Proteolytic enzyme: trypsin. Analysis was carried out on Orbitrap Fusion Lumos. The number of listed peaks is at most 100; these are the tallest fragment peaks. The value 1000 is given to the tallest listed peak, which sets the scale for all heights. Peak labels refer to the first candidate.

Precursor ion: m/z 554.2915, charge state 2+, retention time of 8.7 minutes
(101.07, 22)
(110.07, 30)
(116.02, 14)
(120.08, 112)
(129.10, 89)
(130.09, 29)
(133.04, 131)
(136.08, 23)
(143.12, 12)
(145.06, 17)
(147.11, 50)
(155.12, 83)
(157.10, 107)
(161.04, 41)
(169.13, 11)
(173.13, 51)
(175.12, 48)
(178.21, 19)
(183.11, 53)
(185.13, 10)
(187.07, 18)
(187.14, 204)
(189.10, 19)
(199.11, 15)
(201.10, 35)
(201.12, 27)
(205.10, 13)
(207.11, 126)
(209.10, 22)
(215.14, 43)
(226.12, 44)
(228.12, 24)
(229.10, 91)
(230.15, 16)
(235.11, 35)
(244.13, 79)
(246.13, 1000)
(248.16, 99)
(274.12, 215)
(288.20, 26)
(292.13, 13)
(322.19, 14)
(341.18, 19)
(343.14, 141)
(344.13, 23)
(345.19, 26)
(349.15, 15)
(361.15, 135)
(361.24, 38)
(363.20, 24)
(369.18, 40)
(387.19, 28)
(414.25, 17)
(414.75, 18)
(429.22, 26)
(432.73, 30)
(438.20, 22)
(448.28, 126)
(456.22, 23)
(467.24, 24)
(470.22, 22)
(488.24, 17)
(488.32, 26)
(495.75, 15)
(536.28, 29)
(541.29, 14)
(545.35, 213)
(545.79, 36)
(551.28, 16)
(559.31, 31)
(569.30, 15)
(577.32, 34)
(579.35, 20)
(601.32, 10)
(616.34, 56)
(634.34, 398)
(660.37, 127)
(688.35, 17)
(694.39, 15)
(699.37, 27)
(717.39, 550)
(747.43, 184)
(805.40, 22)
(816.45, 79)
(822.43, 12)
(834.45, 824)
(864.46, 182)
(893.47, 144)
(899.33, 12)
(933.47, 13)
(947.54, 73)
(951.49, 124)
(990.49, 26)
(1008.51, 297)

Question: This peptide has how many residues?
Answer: 10 amino acid residues.

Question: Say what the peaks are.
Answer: a2+ = 246.13, y8+ = 834.45, y6+ = 634.34, b2+ = 274.12, internal-LT-CO = 187.14, y7+ = 747.43, b3-H2O+ = 343.14, b3+ = 361.15, a1+ = 133.04, y4+ = 448.28, y2+ = 248.16, y1-H2O+ = 129.10, y8-H2O+ = 816.45, y9+ = 947.54, y6-H2O+ = 616.34, internal-LS-H2O = 183.11, internal-LS-CO = 173.13, y1+ = 147.11, internal-LT = 215.14, y3+ = 361.24, y5+ = 577.32, y5-H2O+ = 559.31, y1-NH3+ = 130.09, internal-SIGE = 387.19, internal-LS = 201.12, internal-GE = 187.07, y2-H2O+ = 230.15

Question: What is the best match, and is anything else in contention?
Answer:
- C[Carbamidomethyl]LSIGESLTK - confident

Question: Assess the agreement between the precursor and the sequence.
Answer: Calculated m/z 554.2894 implies an error of +3.9 ppm.

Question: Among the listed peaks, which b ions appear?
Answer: b2 and b3.

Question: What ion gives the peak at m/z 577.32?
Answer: It is y5+ at m/z 577.32: the last 5 residues (ESLTK), charge 1+.